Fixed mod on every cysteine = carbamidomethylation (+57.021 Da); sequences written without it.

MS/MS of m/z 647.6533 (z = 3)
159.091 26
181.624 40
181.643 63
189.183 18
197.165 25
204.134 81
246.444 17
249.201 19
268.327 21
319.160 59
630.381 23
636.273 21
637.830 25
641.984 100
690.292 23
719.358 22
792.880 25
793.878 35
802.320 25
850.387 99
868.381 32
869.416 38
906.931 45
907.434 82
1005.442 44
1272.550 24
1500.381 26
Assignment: KIDSIIHEHEAYWN[Deamidated]GK
How sure: 99%
Modified residues: deamidation on N14; Formula: C88H129N23O27; Theoretical neutral mass: 1939.9428 Da; Mass error: -2.4 ppm; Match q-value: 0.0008; Protein's organism: Saccharomyces cerevisiae; Observed mass: 1939.938 Da
Annotation: W immonium = 159.091; y(2)+ = 204.134; y(3)+ = 319.160; y(10)++ = 636.273; prec-NH3+++ = 641.984; y(13)++ = 792.880; y(14)++ = 850.387; y(7)+ = 868.381; b(14)++ = 869.416; y(15)++ = 906.931; y(15)++ iso1 = 907.434; y(8)+ = 1005.442

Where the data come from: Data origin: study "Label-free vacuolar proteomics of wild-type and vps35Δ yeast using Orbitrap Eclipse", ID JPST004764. The origin of the sample is Saccharomyces cerevisiae. Conditions of this sample: strain: BY4741; material: isolated vacuoles; genotype: vps35 deletion; time: stationary phase. The protein sample was treated with trypsin for digestion. Mass spectrometer Orbitrap Eclipse, fragmentation HCD.